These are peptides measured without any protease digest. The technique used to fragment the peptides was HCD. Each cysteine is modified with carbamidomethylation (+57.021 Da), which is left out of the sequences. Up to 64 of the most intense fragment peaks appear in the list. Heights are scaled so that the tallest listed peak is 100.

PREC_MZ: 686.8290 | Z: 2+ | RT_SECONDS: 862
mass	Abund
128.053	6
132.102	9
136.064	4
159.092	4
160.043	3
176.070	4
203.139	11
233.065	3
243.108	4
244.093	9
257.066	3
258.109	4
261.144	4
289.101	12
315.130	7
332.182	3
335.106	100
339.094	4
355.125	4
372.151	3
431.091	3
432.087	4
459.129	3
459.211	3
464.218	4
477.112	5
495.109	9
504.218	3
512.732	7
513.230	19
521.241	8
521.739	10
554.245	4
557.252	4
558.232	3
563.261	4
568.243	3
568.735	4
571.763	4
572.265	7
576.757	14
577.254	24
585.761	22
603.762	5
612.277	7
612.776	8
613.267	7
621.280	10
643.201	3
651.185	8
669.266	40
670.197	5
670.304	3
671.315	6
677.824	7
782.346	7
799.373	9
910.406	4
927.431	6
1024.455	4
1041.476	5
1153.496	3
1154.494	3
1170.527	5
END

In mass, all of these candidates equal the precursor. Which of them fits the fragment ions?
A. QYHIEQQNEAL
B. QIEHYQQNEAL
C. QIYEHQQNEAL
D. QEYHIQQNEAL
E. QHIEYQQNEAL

Candidate D: QEYHIQQNEAL. Looking at matched b and y ions, we get 12 for A, 12 for B, 12 for C, 14 for D and 12 for E.

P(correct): 99%
Assigned peaks: y1 +L at 132.102, y2 +A at 203.139, y3 +E at 332.182, b2 +QE at 258.109, b4 +YH at 558.232, b5 +I at 671.315, b6 +Q at 799.373, b7 +Q at 927.431, b7 2+ at 464.218, b8 +N at 1041.476, b8 2+ at 521.241, b9 +E at 1170.527, b9 2+ at 585.761, b10 2+ +A at 621.280, y5-NH3 at 557.252, b6-NH3 at 782.346, b7-NH3 at 910.406, b8-NH3 at 1024.455, b8-NH3 2+ at 512.732, b9-NH3 at 1153.496, b9-H2O 2+ at 576.757, b9-NH3 2+ at 577.254, b10-H2O 2+ at 612.277, p-H2O 2+ at 677.824, NEA internal at 315.130, QNE internal at 372.151, b8 2+ isotope at 521.739, b10-H2O 2+ isotope at 612.776, b9-NH3 isotope at 1154.494